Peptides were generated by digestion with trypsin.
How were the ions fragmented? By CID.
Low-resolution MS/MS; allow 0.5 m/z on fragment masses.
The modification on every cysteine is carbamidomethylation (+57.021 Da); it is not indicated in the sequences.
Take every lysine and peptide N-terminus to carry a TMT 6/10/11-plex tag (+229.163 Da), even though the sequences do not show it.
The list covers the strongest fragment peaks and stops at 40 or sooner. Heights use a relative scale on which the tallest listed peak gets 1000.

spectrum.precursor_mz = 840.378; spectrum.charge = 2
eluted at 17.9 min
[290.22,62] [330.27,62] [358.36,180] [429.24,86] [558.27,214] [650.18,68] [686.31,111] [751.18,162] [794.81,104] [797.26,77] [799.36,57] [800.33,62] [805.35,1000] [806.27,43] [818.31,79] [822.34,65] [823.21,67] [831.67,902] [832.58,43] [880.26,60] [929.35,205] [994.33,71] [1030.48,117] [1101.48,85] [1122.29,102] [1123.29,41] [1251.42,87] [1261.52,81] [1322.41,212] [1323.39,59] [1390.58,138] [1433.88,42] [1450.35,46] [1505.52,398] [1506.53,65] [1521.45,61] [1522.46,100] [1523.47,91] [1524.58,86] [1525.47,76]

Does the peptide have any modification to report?
No reportable modification.

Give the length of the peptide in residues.
It has 12 residues.

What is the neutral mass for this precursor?
Multiplying (m/z − 1.00728) by 2 gives a neutral mass of 1678.741 Da.

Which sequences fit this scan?
QAEQNETACEDR - near certain

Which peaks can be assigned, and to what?
290.22 (y2); 330.27 (a1); 358.36 (b1); 429.24 (b2); 558.27 (b3); 650.18 (y5); 686.31 (b4); 751.18 (y6); 800.33 (b5); 831.67 (p-18^2+); 880.26 (y7); 929.35 (b6); 994.33 (y8); 1030.48 (b7); 1101.48 (b8); 1122.29 (y9); 1123.29 (y9 M+1); 1251.42 (y10); 1261.52 (b9); 1322.41 (y11); 1323.39 (y11 M+1); 1390.58 (b10); 1505.52 (b11); 1506.53 (b11 M+1)

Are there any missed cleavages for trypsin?
None present.

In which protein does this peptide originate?
Uridine-cytidine kinase-like 1 (Uckl1, Q91YL3), residues 27 to 38.